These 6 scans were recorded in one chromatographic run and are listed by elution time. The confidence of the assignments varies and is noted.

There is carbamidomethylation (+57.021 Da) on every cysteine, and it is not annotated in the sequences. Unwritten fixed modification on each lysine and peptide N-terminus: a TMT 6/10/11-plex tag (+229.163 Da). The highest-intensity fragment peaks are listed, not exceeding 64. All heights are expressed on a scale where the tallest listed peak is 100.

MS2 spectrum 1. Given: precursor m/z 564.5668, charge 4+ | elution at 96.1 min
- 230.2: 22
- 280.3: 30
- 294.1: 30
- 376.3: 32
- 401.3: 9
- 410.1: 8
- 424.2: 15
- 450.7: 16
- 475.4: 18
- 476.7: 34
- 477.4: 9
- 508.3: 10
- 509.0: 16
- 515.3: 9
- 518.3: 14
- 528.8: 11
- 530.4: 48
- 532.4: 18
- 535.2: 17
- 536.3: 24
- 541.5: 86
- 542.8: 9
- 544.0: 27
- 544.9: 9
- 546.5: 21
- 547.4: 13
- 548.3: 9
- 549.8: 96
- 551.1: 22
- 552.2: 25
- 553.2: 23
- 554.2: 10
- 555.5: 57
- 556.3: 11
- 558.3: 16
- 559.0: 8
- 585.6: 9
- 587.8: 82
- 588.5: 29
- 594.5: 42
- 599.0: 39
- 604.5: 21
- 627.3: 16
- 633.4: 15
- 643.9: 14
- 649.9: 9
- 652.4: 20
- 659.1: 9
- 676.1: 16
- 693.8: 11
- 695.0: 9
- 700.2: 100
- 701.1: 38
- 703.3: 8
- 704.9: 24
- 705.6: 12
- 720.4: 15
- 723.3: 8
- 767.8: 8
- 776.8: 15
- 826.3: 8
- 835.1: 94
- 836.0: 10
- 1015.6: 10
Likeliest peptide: unidentified

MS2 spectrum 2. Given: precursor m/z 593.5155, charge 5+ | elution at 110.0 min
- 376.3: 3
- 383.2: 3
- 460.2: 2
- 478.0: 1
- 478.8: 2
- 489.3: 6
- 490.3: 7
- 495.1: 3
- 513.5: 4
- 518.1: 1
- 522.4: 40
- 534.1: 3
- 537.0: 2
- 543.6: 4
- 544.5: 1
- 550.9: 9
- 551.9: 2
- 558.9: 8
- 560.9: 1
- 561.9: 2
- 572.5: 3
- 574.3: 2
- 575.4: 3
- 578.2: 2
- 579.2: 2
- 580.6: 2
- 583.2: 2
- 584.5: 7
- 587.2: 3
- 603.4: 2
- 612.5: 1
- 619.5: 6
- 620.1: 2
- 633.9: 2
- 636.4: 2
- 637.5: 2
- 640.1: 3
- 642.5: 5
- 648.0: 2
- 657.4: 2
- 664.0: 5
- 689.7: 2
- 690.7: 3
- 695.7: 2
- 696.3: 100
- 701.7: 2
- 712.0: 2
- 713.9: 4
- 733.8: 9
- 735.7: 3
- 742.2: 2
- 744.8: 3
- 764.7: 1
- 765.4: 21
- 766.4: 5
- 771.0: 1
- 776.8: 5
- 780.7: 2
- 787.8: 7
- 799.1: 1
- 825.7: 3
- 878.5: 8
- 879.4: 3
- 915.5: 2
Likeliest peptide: unknown

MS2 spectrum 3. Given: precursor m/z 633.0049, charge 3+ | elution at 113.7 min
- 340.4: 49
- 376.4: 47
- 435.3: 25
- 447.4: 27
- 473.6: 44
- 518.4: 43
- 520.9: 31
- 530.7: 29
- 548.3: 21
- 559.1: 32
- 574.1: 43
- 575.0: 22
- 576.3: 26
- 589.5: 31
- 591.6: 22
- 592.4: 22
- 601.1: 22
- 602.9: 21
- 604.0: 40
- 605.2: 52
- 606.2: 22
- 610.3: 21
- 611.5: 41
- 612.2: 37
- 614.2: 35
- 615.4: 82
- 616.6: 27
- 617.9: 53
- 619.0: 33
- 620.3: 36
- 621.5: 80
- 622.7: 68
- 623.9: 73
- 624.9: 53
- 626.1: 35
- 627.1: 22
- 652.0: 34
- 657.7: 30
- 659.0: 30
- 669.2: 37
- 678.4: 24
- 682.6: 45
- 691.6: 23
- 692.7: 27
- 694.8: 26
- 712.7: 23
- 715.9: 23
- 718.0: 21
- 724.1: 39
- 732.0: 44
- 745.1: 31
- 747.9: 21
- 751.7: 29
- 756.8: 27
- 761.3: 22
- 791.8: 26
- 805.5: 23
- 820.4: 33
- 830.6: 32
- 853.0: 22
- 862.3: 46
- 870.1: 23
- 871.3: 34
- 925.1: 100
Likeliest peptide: FQSVESGAN[+0.9840]NVVFIR - 30%; else FQSVESGANN[+0.9840]VVFIR - 20%; else something else - 50%
Localization is not certain.
Fragment matches under the best match:
- 340.4: 49 "n/a"
- 376.4: 47 "n/a"
- 435.3: 25 "y3"
- 447.4: 27 "n/a"
- 473.6: 44 "n/a"
- 518.4: 43 "b8²⁺"
- 520.9: 31 "n/a"
- 530.7: 29 "n/a"
- 548.3: 21 "n/a"
- 559.1: 32 "n/a"
- 574.1: 43 "n/a"
- 575.0: 22 "n/a"
- 576.3: 26 "n/a"
- 589.5: 31 "n/a"
- 591.6: 22 "n/a"
- 592.4: 22 "b3"
- 601.1: 22 "n/a"
- 602.9: 21 "n/a"
- 604.0: 40 "y11²⁺"
- 605.2: 52 "n/a"
- 606.2: 22 "n/a"
- 610.3: 21 "n/a"
- 611.5: 41 "n/a"
- 612.2: 37 "n/a"
- 614.2: 35 "n/a"
- 615.4: 82 "y5-H2O"
- 616.6: 27 "n/a"
- 617.9: 53 "n/a"
- 619.0: 33 "n/a"
- 620.3: 36 "n/a"
- 621.5: 80 "n/a"
- 622.7: 68 "n/a"
- 623.9: 73 "n/a"
- 624.9: 53 "n/a"
- 626.1: 35 "n/a"
- 627.1: 22 "n/a"
- 652.0: 34 "n/a"
- 657.7: 30 "n/a"
- 659.0: 30 "n/a"
- 669.2: 37 "n/a"
- 678.4: 24 "n/a"
- 682.6: 45 "b11²⁺"
- 691.6: 23 "n/a"
- 692.7: 27 "n/a"
- 694.8: 26 "n/a"
- 712.7: 23 "n/a"
- 715.9: 23 "n/a"
- 718.0: 21 "n/a"
- 724.1: 39 "n/a"
- 732.0: 44 "b12²⁺"
- 745.1: 31 "n/a"
- 747.9: 21 "n/a"
- 751.7: 29 "n/a"
- 756.8: 27 "n/a"
- 761.3: 22 "y14²⁺"
- 791.8: 26 "n/a"
- 805.5: 23 "b13²⁺"
- 820.4: 33 "b5"
- 830.6: 32 "n/a"
- 853.0: 22 "b14-H2O²⁺"
- 862.3: 46 "b14²⁺ or y7"
- 870.1: 23 "n/a"
- 871.3: 34 "n/a"
- 925.1: 100 "n/a"

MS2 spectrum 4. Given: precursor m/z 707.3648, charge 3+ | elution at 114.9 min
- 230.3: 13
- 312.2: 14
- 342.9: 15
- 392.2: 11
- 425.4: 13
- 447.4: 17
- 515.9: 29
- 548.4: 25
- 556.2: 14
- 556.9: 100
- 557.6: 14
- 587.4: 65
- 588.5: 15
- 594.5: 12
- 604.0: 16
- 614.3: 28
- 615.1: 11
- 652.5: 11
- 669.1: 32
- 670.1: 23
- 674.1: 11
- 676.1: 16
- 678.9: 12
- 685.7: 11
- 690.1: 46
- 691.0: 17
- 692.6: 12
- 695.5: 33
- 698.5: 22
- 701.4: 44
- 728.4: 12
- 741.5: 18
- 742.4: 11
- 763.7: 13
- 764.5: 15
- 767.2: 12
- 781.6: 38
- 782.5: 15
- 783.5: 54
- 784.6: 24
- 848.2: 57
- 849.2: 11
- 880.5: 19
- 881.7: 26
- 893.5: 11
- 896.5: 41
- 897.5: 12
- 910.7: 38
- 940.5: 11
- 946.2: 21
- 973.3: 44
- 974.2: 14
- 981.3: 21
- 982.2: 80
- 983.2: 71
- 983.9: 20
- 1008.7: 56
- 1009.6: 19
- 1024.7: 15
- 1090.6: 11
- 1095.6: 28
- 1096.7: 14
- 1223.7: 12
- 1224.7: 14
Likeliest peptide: AHQVVEDGYEFFAK with a sodium ion in place of a proton (+21.982 Da) (unlocalised) - 90%
Fragment matches:
- 230.3: 13 "n/a"
- 312.2: 14 "n/a"
- 342.9: 15 "n/a"
- 392.2: 11 "n/a"
- 425.4: 13 "n/a"
- 447.4: 17 "y2 or b6²⁺"
- 515.9: 29 "n/a"
- 548.4: 25 "n/a"
- 556.2: 14 "n/a"
- 556.9: 100 "y7²⁺"
- 557.6: 14 "n/a"
- 587.4: 65 "n/a"
- 588.5: 15 "n/a"
- 594.5: 12 "y3"
- 604.0: 16 "n/a"
- 614.3: 28 "y8²⁺"
- 615.1: 11 "n/a"
- 652.5: 11 "n/a"
- 669.1: 32 "n/a"
- 670.1: 23 "n/a"
- 674.1: 11 "n/a"
- 676.1: 16 "n/a"
- 678.9: 12 "y9²⁺"
- 685.7: 11 "n/a"
- 690.1: 46 "b10²⁺"
- 691.0: 17 "n/a"
- 692.6: 12 "n/a"
- 695.5: 33 "n/a"
- 698.5: 22 "n/a"
- 701.4: 44 "precursor-H2O³⁺"
- 728.4: 12 "y10²⁺"
- 741.5: 18 "y4"
- 742.4: 11 "y4 13C"
- 763.7: 13 "b11²⁺"
- 764.5: 15 "b5"
- 767.2: 12 "n/a"
- 781.6: 38 "n/a"
- 782.5: 15 "n/a"
- 783.5: 54 "n/a"
- 784.6: 24 "n/a"
- 848.2: 57 "n/a"
- 849.2: 11 "n/a"
- 880.5: 19 "n/a"
- 881.7: 26 "n/a"
- 893.5: 11 "b6"
- 896.5: 41 "n/a"
- 897.5: 12 "n/a"
- 910.7: 38 "y13²⁺"
- 940.5: 11 "n/a"
- 946.2: 21 "n/a"
- 973.3: 44 "n/a"
- 974.2: 14 "n/a"
- 981.3: 21 "n/a"
- 982.2: 80 "n/a"
- 983.2: 71 "n/a"
- 983.9: 20 "n/a"
- 1008.7: 56 "b7"
- 1009.6: 19 "b7 13C"
- 1024.7: 15 "n/a"
- 1090.6: 11 "n/a"
- 1095.6: 28 "n/a"
- 1096.7: 14 "n/a"
- 1223.7: 12 "n/a"
- 1224.7: 14 "n/a"

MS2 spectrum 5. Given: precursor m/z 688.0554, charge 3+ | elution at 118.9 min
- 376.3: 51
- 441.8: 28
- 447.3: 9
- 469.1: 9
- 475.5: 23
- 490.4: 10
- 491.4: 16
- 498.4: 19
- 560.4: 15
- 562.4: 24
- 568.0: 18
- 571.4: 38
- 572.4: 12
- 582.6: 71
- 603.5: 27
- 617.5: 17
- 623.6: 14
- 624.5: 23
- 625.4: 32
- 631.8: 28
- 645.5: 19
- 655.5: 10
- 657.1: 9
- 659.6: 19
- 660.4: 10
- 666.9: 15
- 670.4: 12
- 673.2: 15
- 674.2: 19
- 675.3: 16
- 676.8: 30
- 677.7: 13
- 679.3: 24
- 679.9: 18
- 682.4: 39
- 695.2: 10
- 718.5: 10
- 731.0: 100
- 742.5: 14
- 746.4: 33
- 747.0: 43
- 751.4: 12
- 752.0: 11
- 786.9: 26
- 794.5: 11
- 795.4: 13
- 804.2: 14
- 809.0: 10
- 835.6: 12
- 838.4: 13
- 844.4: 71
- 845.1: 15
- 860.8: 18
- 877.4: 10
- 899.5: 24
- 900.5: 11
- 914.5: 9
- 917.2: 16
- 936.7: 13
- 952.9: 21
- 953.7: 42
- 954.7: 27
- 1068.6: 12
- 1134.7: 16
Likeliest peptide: SPAGLQVLNDYLADK - 80%; else something else - 20%
Fragment matches:
- 376.3: 51 "y1"
- 441.8: 28 "b7²⁺"
- 447.3: 9 "n/a"
- 469.1: 9 "n/a"
- 475.5: 23 "n/a"
- 490.4: 10 "n/a"
- 491.4: 16 "y2"
- 498.4: 19 "b8²⁺"
- 560.4: 15 "n/a"
- 562.4: 24 "y3"
- 568.0: 18 "n/a"
- 571.4: 38 "n/a"
- 572.4: 12 "n/a"
- 582.6: 71 "n/a"
- 603.5: 27 "n/a"
- 617.5: 17 "n/a"
- 623.6: 14 "n/a"
- 624.5: 23 "n/a"
- 625.4: 32 "n/a"
- 631.8: 28 "n/a"
- 645.5: 19 "n/a"
- 655.5: 10 "b5"
- 657.1: 9 "n/a"
- 659.6: 19 "n/a"
- 660.4: 10 "n/a"
- 666.9: 15 "n/a"
- 670.4: 12 "n/a"
- 673.2: 15 "n/a"
- 674.2: 19 "n/a"
- 675.3: 16 "n/a"
- 676.8: 30 "n/a"
- 677.7: 13 "n/a"
- 679.3: 24 "n/a"
- 679.9: 18 "n/a"
- 682.4: 39 "precursor-H2O³⁺"
- 695.2: 10 "n/a"
- 718.5: 10 "n/a"
- 731.0: 100 "n/a"
- 742.5: 14 "n/a"
- 746.4: 33 "n/a"
- 747.0: 43 "n/a"
- 751.4: 12 "n/a"
- 752.0: 11 "n/a"
- 786.9: 26 "n/a"
- 794.5: 11 "n/a"
- 795.4: 13 "n/a"
- 804.2: 14 "n/a"
- 809.0: 10 "n/a"
- 835.6: 12 "n/a"
- 838.4: 13 "y5"
- 844.4: 71 "b14²⁺"
- 845.1: 15 "n/a"
- 860.8: 18 "n/a"
- 877.4: 10 "n/a"
- 899.5: 24 "n/a"
- 900.5: 11 "n/a"
- 914.5: 9 "n/a"
- 917.2: 16 "n/a"
- 936.7: 13 "n/a"
- 952.9: 21 "n/a"
- 953.7: 42 "y6"
- 954.7: 27 "y6 13C"
- 1068.6: 12 "n/a"
- 1134.7: 16 "n/a"

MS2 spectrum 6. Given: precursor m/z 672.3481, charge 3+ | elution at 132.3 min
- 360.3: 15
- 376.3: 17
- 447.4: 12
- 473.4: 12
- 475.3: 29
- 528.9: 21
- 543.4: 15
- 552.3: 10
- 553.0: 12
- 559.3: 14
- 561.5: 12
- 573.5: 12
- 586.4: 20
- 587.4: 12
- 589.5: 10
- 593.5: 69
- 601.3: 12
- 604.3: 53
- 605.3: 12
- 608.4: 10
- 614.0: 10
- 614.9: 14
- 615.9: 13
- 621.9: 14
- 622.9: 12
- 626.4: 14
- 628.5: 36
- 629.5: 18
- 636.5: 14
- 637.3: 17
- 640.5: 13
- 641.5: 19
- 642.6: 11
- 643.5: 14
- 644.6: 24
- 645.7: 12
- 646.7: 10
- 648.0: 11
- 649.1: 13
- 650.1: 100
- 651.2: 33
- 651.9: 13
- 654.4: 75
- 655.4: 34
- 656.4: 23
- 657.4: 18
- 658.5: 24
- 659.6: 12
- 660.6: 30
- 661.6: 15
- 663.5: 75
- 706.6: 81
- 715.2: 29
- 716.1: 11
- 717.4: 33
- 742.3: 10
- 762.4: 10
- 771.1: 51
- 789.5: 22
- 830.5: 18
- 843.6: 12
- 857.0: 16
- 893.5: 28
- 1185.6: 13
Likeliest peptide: VYSNSIYELLEN[+0.9840]GQR - 90%
Share of listed intensity explained: 38%
Backbone bonds with an ion: 8 of 14
Fragment matches:
- 360.3: 15 "y3"
- 376.3: 17 "n/a"
- 447.4: 12 "n/a"
- 473.4: 12 "n/a"
- 475.3: 29 "y4"
- 528.9: 21 "b7²⁺"
- 543.4: 15 "n/a"
- 552.3: 10 "n/a"
- 553.0: 12 "n/a"
- 559.3: 14 "n/a"
- 561.5: 12 "n/a"
- 573.5: 12 "n/a"
- 586.4: 20 "n/a"
- 587.4: 12 "n/a"
- 589.5: 10 "n/a"
- 593.5: 69 "b8²⁺"
- 601.3: 12 "n/a"
- 604.3: 53 "y5"
- 605.3: 12 "y5 13C"
- 608.4: 10 "n/a"
- 614.0: 10 "n/a"
- 614.9: 14 "n/a"
- 615.9: 13 "n/a"
- 621.9: 14 "n/a"
- 622.9: 12 "n/a"
- 626.4: 14 "n/a"
- 628.5: 36 "n/a"
- 629.5: 18 "n/a"
- 636.5: 14 "n/a"
- 637.3: 17 "n/a"
- 640.5: 13 "n/a"
- 641.5: 19 "n/a"
- 642.6: 11 "n/a"
- 643.5: 14 "n/a"
- 644.6: 24 "n/a"
- 645.7: 12 "n/a"
- 646.7: 10 "n/a"
- 648.0: 11 "n/a"
- 649.1: 13 "n/a"
- 650.1: 100 "b9²⁺"
- 651.2: 33 "n/a"
- 651.9: 13 "n/a"
- 654.4: 75 "n/a"
- 655.4: 34 "n/a"
- 656.4: 23 "n/a"
- 657.4: 18 "n/a"
- 658.5: 24 "n/a"
- 659.6: 12 "n/a"
- 660.6: 30 "n/a"
- 661.6: 15 "n/a"
- 663.5: 75 "n/a"
- 706.6: 81 "b10²⁺"
- 715.2: 29 "n/a"
- 716.1: 11 "n/a"
- 717.4: 33 "y6"
- 742.3: 10 "n/a"
- 762.4: 10 "y13²⁺ or b5-H2O"
- 771.1: 51 "b11²⁺"
- 789.5: 22 "n/a"
- 830.5: 18 "y7"
- 843.6: 12 "n/a"
- 857.0: 16 "b13²⁺"
- 893.5: 28 "b6"
- 1185.6: 13 "b8"

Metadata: Taxonomy: Homo sapiens. The digest was prepared with trypsin. Tandem mass spectra were obtained on Orbitrap Fusion Lumos by means of CID fragmentation. The fragment scans are low resolution (about ±0.5 m/z).